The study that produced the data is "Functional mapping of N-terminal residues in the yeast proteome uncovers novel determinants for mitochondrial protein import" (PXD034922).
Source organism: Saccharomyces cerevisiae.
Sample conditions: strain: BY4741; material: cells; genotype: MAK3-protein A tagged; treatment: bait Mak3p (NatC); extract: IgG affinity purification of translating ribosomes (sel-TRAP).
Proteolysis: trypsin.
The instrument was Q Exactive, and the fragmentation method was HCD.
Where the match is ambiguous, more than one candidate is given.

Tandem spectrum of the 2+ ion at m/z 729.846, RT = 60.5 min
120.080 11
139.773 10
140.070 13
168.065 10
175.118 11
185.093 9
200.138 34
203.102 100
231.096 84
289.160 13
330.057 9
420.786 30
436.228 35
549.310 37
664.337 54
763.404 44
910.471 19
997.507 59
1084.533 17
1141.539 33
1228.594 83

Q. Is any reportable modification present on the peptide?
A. Negative.

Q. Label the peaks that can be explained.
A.
- 175.12: y1
- 289.16: y2
- 436.23: y3
- 549.31: y4
- 664.34: y5
- 763.40: y6
- 910.47: y7
- 997.51: y8
- 1084.53: y9
- 1228.59: y11
- 231.10: b2
- 203.10: a2
- 120.08: immonium F

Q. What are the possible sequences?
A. TESGSSFVDLFNR, very high